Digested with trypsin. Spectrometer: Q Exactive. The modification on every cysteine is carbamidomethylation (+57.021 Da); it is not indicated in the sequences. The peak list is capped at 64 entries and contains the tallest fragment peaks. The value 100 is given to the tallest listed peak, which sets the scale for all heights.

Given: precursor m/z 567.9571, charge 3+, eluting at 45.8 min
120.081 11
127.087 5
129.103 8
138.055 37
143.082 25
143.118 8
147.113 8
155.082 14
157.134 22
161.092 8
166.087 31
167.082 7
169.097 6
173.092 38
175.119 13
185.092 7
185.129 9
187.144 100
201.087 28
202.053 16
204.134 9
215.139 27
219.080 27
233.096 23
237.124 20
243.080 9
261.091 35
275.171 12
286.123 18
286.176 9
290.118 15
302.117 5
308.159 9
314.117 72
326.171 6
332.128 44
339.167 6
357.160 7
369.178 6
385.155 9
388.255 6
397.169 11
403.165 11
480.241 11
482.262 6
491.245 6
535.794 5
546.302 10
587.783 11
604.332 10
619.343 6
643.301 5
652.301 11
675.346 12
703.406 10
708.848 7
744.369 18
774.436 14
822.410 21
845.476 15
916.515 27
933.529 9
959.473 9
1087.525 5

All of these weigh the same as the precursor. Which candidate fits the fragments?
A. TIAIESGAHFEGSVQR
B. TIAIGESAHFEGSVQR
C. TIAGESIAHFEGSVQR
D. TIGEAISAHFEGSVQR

Candidate A. Tally of matched b and y ions: 13 for A, 11 for B, 10 for C and 8 for D.

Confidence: high
Assigned peaks: {"120.081": "immonium F", "175.119": "y1", "187.144": "a2", "215.139": "b2", "286.176": "b3", "480.241": "y8(2+)", "546.302": "y5", "587.783": "y11(2+)", "643.301": "y12-H2O(2+)", "652.301": "y12(2+)", "675.346": "y6", "708.848": "y13(2+)", "744.369": "y14(2+)", "822.410": "y7", "959.473": "y8", "1087.525": "y10"}
Probable co-eluting peptide: AM[+15.9949]AAAVLGDATK, 2+, precursor 567.79. Ions: y1 147.113, b2 219.080, b3 290.118, y5 491.245, y6 604.332, y8 774.436, y9 845.476, y10 916.515